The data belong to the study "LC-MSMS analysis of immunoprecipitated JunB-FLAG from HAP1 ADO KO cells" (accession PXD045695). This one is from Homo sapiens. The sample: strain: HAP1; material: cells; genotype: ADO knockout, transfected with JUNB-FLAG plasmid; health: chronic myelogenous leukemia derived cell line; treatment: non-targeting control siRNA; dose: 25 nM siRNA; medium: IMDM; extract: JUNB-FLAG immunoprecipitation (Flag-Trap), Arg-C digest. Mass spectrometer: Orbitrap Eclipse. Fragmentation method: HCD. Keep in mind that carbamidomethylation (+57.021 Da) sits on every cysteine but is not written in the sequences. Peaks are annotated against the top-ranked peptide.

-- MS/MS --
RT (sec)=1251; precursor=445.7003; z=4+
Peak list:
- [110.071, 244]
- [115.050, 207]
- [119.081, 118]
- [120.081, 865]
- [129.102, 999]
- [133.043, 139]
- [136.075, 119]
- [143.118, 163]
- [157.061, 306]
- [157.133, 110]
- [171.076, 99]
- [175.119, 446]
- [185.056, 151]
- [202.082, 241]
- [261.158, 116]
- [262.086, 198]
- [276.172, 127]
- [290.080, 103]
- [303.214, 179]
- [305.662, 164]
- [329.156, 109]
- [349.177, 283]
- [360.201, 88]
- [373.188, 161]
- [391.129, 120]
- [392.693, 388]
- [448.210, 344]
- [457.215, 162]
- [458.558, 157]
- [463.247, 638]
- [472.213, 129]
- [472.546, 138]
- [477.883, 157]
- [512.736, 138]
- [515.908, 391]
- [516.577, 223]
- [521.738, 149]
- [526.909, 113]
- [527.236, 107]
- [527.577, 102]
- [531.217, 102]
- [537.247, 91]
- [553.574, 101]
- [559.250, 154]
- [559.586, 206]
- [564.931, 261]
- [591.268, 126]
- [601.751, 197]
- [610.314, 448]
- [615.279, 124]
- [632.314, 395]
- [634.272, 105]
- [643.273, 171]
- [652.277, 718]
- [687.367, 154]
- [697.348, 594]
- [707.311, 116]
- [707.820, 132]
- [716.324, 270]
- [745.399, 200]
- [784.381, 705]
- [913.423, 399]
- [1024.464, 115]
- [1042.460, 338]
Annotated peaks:
- 175.119: y1
- 303.214: y2
- 463.247: y3
- 610.314: y4
- 305.662: y4^2
- 697.348: y5
- 349.177: y5^2
- 784.381: y6
- 392.693: y6^2
- 913.423: y7
- 457.215: y7^2
- 1042.460: y8
- 521.738: y8^2
- 601.751: y9^2
- 652.277: y10^2
- 716.324: y11^2
- 477.883: y11^3
- 526.909: y12^3
- 202.082: b2
- 448.210: y7-18^2
- 1024.464: y8-18
- 512.736: y8-18^2
- 643.273: y10-18^2
- 707.311: y11-18^2
- 707.820: y11-17^2
- 185.056: b2-17
- 262.086: internal-TC
- 276.172: internal-FK
- 290.080: internal-CE
- 391.129: internal-TCE
- 537.247: internal-FKTC
- 120.081: imm. F
- 133.043: imm. C(cam)
Proposed peptides:
1. SNFKTCEESSFCKR (0.99)
Precursor mass error: +0.3 ppm
Species: Homo sapiens
Stretches of unproven order: S1-N2